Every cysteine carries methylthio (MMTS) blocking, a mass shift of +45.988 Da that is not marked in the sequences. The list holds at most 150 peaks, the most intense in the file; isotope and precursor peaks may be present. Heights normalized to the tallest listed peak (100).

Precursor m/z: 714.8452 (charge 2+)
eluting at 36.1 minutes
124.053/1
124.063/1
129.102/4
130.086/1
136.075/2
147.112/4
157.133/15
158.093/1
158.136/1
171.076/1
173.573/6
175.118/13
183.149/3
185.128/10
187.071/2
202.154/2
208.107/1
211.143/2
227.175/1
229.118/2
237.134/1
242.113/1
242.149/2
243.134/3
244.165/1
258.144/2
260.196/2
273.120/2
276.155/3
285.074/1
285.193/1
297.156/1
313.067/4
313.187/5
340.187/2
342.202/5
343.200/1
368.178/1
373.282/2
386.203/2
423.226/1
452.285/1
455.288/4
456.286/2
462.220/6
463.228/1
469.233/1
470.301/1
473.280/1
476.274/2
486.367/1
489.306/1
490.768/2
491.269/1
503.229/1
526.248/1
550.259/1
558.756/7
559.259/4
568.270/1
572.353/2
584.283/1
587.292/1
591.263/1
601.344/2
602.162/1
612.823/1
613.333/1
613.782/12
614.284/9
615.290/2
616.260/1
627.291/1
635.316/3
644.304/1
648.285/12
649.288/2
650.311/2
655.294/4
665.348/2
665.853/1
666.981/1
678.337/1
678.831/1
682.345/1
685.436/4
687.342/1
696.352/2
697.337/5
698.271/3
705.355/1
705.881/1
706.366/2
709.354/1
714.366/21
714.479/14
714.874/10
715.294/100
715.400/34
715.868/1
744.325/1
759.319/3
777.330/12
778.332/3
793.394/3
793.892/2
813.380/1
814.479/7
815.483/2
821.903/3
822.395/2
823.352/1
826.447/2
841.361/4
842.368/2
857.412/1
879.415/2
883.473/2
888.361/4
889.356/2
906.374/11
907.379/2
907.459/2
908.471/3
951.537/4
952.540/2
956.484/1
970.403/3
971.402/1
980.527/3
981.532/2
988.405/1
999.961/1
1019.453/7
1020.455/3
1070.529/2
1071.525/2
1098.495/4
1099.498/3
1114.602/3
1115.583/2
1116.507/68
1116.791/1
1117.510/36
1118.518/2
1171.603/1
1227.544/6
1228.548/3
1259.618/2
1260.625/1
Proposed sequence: ALQPLEEGEGEEK
Estimated probability: 0.99
Modifications: none | Elemental formula: C60H97N15O25 | Precursor error: -1.5 ppm | Bond coverage: 10 of 12 | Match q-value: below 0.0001 | Protein match: Major vault protein (Mvp, Q9EQK5)
Ion assignments:
m/z 1116.51: y10
m/z 1117.51: y10 M+1
m/z 157.13: a2
m/z 613.78: y11-H2O^2
m/z 777.33: y7
m/z 648.29: y6
m/z 906.37: y8
m/z 185.13: b2
m/z 614.28: y11-H2O^2 M+1
m/z 558.76: y10^2
m/z 1019.45: y9
m/z 1227.54: y11-NH3
m/z 462.22: y4
m/z 313.19: b3
m/z 888.36: y8-H2O
m/z 559.26: y10^2 M+1
m/z 129.10: y1-H2O
m/z 1098.50: y10-H2O
m/z 147.11: y1
m/z 655.29: internal PLEEGE
m/z 183.15: internal PL-CO
m/z 1099.50: y10-H2O M+1
m/z 778.33: y7 M+1
m/z 1228.55: y11-NH3 M+1
m/z 1020.46: y9 M+1
m/z 759.32: y7-H2O
m/z 276.16: y2
m/z 243.13: internal LE
m/z 907.38: y8 M+1
m/z 258.14: y2-H2O
m/z 649.29: y6 M+1
m/z 340.19: internal PLE
m/z 242.15: internal LQ
m/z 187.07: internal EG
m/z 211.14: internal PL
m/z 889.36: y8-H2O M+1
m/z 1118.52: y10 M+2
m/z 591.26: y5
m/z 469.23: internal PLEE
m/z 158.14: a2 M+1
m/z 130.09: y1-NH3
m/z 452.29: internal LQPL
m/z 285.19: a3
m/z 526.25: internal PLEEG

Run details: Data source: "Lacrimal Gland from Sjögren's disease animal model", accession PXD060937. Organism of origin: Mus musculus. Peptides were produced with trypsin as the protease. Instrument: Orbitrap Fusion ETD; fragmentation: HCD.